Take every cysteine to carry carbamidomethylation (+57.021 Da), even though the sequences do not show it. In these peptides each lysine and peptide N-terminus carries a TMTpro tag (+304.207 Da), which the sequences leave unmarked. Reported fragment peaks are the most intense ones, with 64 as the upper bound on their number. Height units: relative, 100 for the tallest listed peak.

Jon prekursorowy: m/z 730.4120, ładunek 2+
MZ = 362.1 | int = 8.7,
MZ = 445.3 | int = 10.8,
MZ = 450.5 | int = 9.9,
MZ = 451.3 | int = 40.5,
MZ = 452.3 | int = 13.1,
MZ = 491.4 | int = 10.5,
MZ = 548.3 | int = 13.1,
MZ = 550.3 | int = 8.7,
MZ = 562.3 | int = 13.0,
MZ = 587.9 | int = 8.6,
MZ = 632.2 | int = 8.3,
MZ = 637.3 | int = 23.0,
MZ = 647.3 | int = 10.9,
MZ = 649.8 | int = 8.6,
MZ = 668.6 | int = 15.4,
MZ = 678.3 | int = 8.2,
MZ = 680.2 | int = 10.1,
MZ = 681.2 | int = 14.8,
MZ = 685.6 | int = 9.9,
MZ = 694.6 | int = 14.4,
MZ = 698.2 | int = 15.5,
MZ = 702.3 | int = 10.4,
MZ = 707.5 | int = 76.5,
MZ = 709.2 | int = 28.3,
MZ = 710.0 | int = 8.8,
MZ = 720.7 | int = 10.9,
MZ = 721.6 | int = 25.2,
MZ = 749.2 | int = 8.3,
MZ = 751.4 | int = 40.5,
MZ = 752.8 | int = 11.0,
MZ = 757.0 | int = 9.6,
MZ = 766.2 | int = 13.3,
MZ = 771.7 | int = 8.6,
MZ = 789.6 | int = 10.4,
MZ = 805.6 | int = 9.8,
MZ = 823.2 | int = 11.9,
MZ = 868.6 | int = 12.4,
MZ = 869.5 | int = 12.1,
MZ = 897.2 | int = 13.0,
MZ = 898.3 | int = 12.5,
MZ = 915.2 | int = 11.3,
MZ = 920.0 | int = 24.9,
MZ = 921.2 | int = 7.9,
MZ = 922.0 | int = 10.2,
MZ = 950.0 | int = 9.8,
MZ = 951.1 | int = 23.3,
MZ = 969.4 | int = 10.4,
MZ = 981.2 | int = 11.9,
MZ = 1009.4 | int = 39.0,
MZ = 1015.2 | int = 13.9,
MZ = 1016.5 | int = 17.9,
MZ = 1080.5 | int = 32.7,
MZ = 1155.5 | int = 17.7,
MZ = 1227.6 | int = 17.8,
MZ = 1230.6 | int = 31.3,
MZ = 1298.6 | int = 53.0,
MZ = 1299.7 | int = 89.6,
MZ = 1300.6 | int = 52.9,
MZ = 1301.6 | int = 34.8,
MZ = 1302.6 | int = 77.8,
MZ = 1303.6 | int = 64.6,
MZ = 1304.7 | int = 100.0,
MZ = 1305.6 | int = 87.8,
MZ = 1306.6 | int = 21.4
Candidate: GT(fo)AFGGWK (high, 90%)
PTMs: formylation on T2 | Share of listed intensity explained: 17% | Bond coverage: 6 of 7 | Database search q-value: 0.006 | Protein's organism: Mus musculus | Observed mass: 1458.809 Da | Residues the ladder does not order: none
Fragment annotation:
MZ = 362.1 | int = 8.7 | id = b1,
MZ = 445.3 | int = 10.8 | id = n/a,
MZ = 450.5 | int = 9.9 | id = n/a,
MZ = 451.3 | int = 40.5 | id = y1,
MZ = 452.3 | int = 13.1 | id = y1 13C,
MZ = 491.4 | int = 10.5 | id = b2,
MZ = 548.3 | int = 13.1 | id = n/a,
MZ = 550.3 | int = 8.7 | id = n/a,
MZ = 562.3 | int = 13.0 | id = b3,
MZ = 587.9 | int = 8.6 | id = n/a,
MZ = 632.2 | int = 8.3 | id = n/a,
MZ = 637.3 | int = 23.0 | id = y2,
MZ = 647.3 | int = 10.9 | id = n/a,
MZ = 649.8 | int = 8.6 | id = n/a,
MZ = 668.6 | int = 15.4 | id = n/a,
MZ = 678.3 | int = 8.2 | id = n/a,
MZ = 680.2 | int = 10.1 | id = n/a,
MZ = 681.2 | int = 14.8 | id = n/a,
MZ = 685.6 | int = 9.9 | id = n/a,
MZ = 694.6 | int = 14.4 | id = n/a,
MZ = 698.2 | int = 15.5 | id = n/a,
MZ = 702.3 | int = 10.4 | id = n/a,
MZ = 707.5 | int = 76.5 | id = n/a,
MZ = 709.2 | int = 28.3 | id = b4,
MZ = 710.0 | int = 8.8 | id = n/a,
MZ = 720.7 | int = 10.9 | id = n/a,
MZ = 721.6 | int = 25.2 | id = p-H2O++,
MZ = 749.2 | int = 8.3 | id = n/a,
MZ = 751.4 | int = 40.5 | id = y4,
MZ = 752.8 | int = 11.0 | id = n/a,
MZ = 757.0 | int = 9.6 | id = n/a,
MZ = 766.2 | int = 13.3 | id = n/a,
MZ = 771.7 | int = 8.6 | id = n/a,
MZ = 789.6 | int = 10.4 | id = n/a,
MZ = 805.6 | int = 9.8 | id = n/a,
MZ = 823.2 | int = 11.9 | id = n/a,
MZ = 868.6 | int = 12.4 | id = n/a,
MZ = 869.5 | int = 12.1 | id = n/a,
MZ = 897.2 | int = 13.0 | id = n/a,
MZ = 898.3 | int = 12.5 | id = n/a,
MZ = 915.2 | int = 11.3 | id = n/a,
MZ = 920.0 | int = 24.9 | id = n/a,
MZ = 921.2 | int = 7.9 | id = n/a,
MZ = 922.0 | int = 10.2 | id = n/a,
MZ = 950.0 | int = 9.8 | id = n/a,
MZ = 951.1 | int = 23.3 | id = n/a,
MZ = 969.4 | int = 10.4 | id = y6,
MZ = 981.2 | int = 11.9 | id = n/a,
MZ = 1009.4 | int = 39.0 | id = b7,
MZ = 1015.2 | int = 13.9 | id = n/a,
MZ = 1016.5 | int = 17.9 | id = n/a,
MZ = 1080.5 | int = 32.7 | id = n/a,
MZ = 1155.5 | int = 17.7 | id = n/a,
MZ = 1227.6 | int = 17.8 | id = n/a,
MZ = 1230.6 | int = 31.3 | id = n/a,
MZ = 1298.6 | int = 53.0 | id = n/a,
MZ = 1299.7 | int = 89.6 | id = n/a,
MZ = 1300.6 | int = 52.9 | id = n/a,
MZ = 1301.6 | int = 34.8 | id = n/a,
MZ = 1302.6 | int = 77.8 | id = n/a,
MZ = 1303.6 | int = 64.6 | id = n/a,
MZ = 1304.7 | int = 100.0 | id = n/a,
MZ = 1305.6 | int = 87.8 | id = n/a,
MZ = 1306.6 | int = 21.4 | id = n/a

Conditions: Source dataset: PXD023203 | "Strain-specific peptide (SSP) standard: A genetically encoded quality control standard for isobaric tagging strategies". The sample was sourced from Mus musculus. Protein cleavage by trypsin. The instrument was Orbitrap Eclipse, and the fragmentation method was CID. MS2 resolution: low (0.5 m/z tolerance).